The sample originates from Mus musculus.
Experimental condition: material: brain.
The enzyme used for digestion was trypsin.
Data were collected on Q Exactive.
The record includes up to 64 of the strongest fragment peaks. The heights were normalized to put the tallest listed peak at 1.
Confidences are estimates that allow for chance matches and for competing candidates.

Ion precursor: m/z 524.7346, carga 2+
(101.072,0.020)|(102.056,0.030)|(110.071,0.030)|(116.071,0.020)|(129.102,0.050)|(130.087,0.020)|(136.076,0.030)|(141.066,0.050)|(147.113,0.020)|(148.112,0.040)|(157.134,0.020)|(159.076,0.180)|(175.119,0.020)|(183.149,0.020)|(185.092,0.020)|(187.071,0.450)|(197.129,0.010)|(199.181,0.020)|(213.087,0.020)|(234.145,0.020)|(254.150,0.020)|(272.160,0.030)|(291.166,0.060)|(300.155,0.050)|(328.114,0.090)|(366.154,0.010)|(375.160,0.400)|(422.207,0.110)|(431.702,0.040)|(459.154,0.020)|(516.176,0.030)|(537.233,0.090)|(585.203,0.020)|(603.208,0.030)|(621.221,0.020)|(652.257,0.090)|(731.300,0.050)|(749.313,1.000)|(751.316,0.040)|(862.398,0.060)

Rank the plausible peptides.
GEIPDDMGSK
Chance of being right: 99%

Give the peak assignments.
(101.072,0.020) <?>|(102.056,0.030) <immonium E>|(110.071,0.030) <?>|(116.071,0.020) <?>|(129.102,0.050) <y1-H2O>|(130.087,0.020) <y1-NH3>|(136.076,0.030) <?>|(141.066,0.050) <?>|(147.113,0.020) <y1>|(148.112,0.040) <?>|(157.134,0.020) <?>|(159.076,0.180) <a2>|(175.119,0.020) <?>|(183.149,0.020) <?>|(185.092,0.020) <int PD-CO>|(187.071,0.450) <b2>|(197.129,0.010) <?>|(199.181,0.020) <?>|(213.087,0.020) <int PD>|(234.145,0.020) <y2>|(254.150,0.020) <?>|(272.160,0.030) <a3>|(291.166,0.060) <y3>|(300.155,0.050) <b3>|(328.114,0.090) <int PDD>|(366.154,0.010) <y7-H2O^2+>|(375.160,0.400) <y7^2+>|(422.207,0.110) <y4>|(431.702,0.040) <y8^2+>|(459.154,0.020) <int PDDM>|(516.176,0.030) <int PDDMG>|(537.233,0.090) <y5>|(585.203,0.020) <?>|(603.208,0.030) <int PDDMGS>|(621.221,0.020) <?>|(652.257,0.090) <y6>|(731.300,0.050) <y7-H2O>|(749.313,1.000) <y7>|(751.316,0.040) <?>|(862.398,0.060) <y8>

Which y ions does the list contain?
y1, y2, y3, y4, y5, y6, y7 and y8.